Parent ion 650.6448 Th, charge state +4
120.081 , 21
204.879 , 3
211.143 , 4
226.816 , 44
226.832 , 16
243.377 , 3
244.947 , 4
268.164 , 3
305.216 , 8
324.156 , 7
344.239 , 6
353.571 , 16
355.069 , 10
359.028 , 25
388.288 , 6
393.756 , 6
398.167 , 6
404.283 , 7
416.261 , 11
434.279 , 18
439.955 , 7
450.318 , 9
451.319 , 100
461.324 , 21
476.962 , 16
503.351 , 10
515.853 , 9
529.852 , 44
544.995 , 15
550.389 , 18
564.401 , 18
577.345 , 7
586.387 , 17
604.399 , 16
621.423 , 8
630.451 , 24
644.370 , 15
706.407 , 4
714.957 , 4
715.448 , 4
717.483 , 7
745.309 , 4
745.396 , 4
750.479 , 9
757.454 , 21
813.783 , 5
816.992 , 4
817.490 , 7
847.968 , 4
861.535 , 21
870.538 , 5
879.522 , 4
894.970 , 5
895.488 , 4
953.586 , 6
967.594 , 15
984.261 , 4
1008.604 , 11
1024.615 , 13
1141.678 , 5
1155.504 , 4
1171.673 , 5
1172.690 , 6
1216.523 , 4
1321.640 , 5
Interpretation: [+304.2071]-K[+304.2071]LAHIEQFGPILVEGLAR - very strong
Formula: C108[13C]14H201N27[15N]4O30
Calculated mass: 2598.5507 Da
Mass error: -0.2 ppm
Explained intensity: 37%
Bonds covered: 11 of 17
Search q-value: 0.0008
Source protein: Type 2 DNA topoisomerase 6 subunit B (top6B, Q6MJB6)
Residues: 476-493
Species: Bdellovibrio bacteriovorus
Neutral mass: 2598.550 Da
Order taken from the database: K1-A3, V13-E14, G15-R18
Peak assignments:
| m/z | ion |
|---|---|
| 416.261 | y4 |
| 644.370 | y6 |
| 757.454 | y7 |
| 870.538 | y8 |
| 967.594 | y9 |
| 1024.615 | y10 |
| 1171.673 | y11 |
| 461.324 | b3(2+) |
| 529.852 | b4(2+) |
| 353.571 | b4(3+) |
| 586.387 | b5(2+) |
| 434.279 | b6(3+) |
| 476.962 | b7(3+) |
| 816.992 | b9(2+) |
| 544.995 | b9(3+) |
| 577.345 | b10(3+) |
| 268.164 | GPI internal |
| 120.081 | imm F |
| 305.216 | intact tag |
| 817.490 | b9(2+)+i |
Probable co-eluting peptide: [+304.2071]-VVTLSGFVESQAQAEEAVK[+304.2071]/4 at m/z 650.87, with y1 451.319, b2 503.351, y2 550.389, b3 604.399, y3 621.423, b4 717.483, b6 861.535, b7 1008.604

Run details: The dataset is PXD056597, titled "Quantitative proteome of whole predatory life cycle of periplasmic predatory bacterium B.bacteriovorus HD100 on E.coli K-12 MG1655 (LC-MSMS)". The sample comes from Bdellovibrio bacteriovorus HD100. The sample: strain: HD100 and K-12 MG1655; material: cell pellet; genotype: wild type; medium: Ca/HEPES buffer. Digested with trypsin. Data acquired on Orbitrap Fusion Lumos.